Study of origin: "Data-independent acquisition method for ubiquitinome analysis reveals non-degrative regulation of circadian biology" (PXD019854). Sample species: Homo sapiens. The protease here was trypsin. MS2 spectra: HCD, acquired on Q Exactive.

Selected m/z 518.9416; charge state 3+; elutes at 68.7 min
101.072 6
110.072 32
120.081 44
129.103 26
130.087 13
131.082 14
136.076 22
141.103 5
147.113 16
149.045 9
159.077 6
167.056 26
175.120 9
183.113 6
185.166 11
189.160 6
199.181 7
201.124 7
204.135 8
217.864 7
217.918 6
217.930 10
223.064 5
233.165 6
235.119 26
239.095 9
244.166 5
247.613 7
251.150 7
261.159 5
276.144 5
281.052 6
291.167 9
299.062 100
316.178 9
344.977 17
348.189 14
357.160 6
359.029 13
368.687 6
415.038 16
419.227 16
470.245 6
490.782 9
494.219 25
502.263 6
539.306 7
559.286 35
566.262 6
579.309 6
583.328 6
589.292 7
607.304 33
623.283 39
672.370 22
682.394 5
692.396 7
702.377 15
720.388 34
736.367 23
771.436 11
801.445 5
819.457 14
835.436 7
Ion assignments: y1 +K 147.113, y2 +G 204.135, y3 +S 291.167, y4 +G 348.189, y5 +A 419.227, y6 +M[Oxidation] 566.262, y7 +G 623.283, y8 +L 736.367, y8(2+) 368.687, y9 +V 835.436, b2 +HP 235.119, b4 +VC[Carbamidomethyl] 494.219, b4(2+) 247.613, b5 +L 607.304, b6 +L 720.388, b7 +V 819.457, y1-18 129.103, y1-17 130.087, y6-64 502.263, y7-64 559.286, y8-64 672.370, y9-64 771.436, b3-18 316.178, b5-18 589.292, b6-18 702.377, b7-18 801.445, a5 579.309, a6 692.396, PVC[Carbamidomethyl] internal 357.160, PVC[Carbamidomethyl]L internal 470.245, PVC[Carbamidomethyl]LL internal 583.328, PVC[Carbamidomethyl]LLV internal 682.394, Imm-H 110.072
Candidate: HPVC[Carbamidomethyl]LLVLGM[Oxidation]AGSGK [firm]
Formula: C67H115N19O19S2 | Mass error: -1.8 ppm | Neutral mass: 1553.803 Da | Order not fixed by the main ion series: H1-P2, V3-C4